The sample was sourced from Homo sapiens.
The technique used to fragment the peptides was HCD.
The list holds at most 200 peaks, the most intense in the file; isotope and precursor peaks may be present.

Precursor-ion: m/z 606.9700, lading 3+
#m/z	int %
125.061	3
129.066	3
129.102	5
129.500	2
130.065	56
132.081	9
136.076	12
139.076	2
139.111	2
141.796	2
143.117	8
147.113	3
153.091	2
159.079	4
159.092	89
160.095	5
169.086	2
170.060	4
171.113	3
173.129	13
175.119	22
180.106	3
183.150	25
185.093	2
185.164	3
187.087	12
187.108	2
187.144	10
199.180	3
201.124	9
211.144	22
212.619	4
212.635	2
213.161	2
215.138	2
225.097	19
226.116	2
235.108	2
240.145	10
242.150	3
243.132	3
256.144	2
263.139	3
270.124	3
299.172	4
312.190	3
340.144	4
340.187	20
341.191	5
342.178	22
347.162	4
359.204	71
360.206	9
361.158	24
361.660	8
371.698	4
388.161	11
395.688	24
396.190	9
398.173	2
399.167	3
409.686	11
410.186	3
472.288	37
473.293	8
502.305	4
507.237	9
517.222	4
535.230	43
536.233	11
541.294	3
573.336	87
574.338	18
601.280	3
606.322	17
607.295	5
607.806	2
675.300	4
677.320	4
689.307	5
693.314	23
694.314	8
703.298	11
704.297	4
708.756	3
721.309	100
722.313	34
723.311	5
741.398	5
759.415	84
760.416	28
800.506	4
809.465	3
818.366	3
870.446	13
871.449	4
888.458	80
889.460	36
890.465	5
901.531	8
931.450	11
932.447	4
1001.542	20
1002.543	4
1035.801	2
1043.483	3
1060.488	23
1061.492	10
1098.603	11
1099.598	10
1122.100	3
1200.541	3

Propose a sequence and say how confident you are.
HSYFWPLEWTIPSR (confidence 0.99)

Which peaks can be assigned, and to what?
721.309 b5
159.092 immonium W
573.336 y5
759.415 y6
888.458 y7
359.204 y3
535.230 b4
472.288 y4
889.460 y7 M+1
722.313 b5 M+1
760.416 y6 M+1
183.150 internal-PL-CO
361.158 b5 2+
693.314 a5
1060.488 b8
342.178 y3-NH3
175.119 y1
211.144 internal-PL
1001.542 y8
340.187 internal-PLE
225.097 b2
574.338 y5 M+1
870.446 y7-H2O
136.076 immonium Y
703.298 b5-H2O
536.233 b4 M+1
388.161 b3
931.450 b7
409.686 b6 2+
1098.603 y9
187.144 internal-TI-CO
1099.598 y9 M+1
1061.492 b8 M+1
507.237 a4
360.206 y3 M+1
694.314 a5 M+1
473.293 y4 M+1
361.660 b5 2+ M+1
723.311 b5 M+2
341.191 y3-H2O
160.095 immonium W M+1
741.398 y6-H2O
890.465 y7 M+2
704.297 b5-H2O M+1
1002.543 y8 M+1
517.222 b4-H2O
871.449 y7-H2O M+1
932.447 b7 M+1
371.698 y6-NH3 2+
410.186 b6 2+ M+1
243.132 internal-LE
180.106 y3 2+
818.366 b6
312.190 internal-TIP
215.138 internal-TI
398.173 internal-SYF
185.093 internal-PS

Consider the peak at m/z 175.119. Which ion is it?
Assignment for m/z 175.119: y1, i.e. the last residue (R), charge 1+.

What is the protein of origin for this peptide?
Thioredoxin reductase 1, cytoplasmic (TXNRD1, Q16881), residues 553 to 566.